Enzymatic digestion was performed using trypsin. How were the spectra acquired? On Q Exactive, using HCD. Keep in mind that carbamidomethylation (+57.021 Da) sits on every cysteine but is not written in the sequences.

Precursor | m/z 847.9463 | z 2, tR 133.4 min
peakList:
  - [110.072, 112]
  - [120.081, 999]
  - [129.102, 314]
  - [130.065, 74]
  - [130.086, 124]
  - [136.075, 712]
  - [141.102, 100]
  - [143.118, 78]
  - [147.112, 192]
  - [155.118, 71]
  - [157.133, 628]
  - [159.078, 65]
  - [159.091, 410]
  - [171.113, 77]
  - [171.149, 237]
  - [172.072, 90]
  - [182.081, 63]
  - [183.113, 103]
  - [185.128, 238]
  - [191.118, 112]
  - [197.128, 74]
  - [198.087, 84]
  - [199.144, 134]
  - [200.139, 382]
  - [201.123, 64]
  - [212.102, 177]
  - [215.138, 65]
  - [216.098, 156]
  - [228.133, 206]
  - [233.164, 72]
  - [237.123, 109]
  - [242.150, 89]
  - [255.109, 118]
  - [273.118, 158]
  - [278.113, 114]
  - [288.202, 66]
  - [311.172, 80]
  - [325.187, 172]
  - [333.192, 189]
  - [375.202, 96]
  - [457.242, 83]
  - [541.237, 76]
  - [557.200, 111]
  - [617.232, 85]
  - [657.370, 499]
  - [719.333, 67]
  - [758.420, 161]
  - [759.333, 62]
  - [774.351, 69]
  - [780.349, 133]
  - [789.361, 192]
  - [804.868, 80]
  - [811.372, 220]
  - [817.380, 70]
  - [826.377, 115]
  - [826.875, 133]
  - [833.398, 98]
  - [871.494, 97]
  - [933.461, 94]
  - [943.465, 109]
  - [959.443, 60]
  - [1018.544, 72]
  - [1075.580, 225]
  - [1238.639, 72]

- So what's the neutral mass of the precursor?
  (m/z − 1.00728) × 2 = 1693.878 Da.

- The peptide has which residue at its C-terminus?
  That is lysine (K).

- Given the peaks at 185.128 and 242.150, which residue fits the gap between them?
  That is a gap of 57.022, so it matches glycine (G) (residue mass 57.021).

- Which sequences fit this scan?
  1) AIGNTYGFLTPNLWK (prob. 0.99)

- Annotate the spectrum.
  147.112  y1
333.192  y2
657.370  y5
758.420  y6
871.494  y7
1075.580  y9
1238.639  y10
185.128  b2
242.150  b3
457.242  b5
129.102  y1-H2O
130.086  y1-NH3
157.133  a2
143.118  int IG-CO
171.113  int IG
172.072  int GN
197.128  int LT-H2O
198.087  int NT-H2O
200.139  int NL-CO
212.102  int PN
215.138  int LT
216.098  int NT
228.133  int NL
255.109  int GNT-H2O
273.118  int GNT
325.187  int PNL
120.081  immonium F
136.075  immonium Y
159.091  immonium W

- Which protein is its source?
  Small ribosomal subunit protein uS5 (DASC09_004760, A0AAV5QEY5, Saccharomycopsis crataegensis), residues 209 to 223.

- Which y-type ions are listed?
  y1, y2, y5, y6, y7, y9 and y10.

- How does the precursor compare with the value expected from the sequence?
  -2.8 ppm, based on a calculated m/z of 847.9487.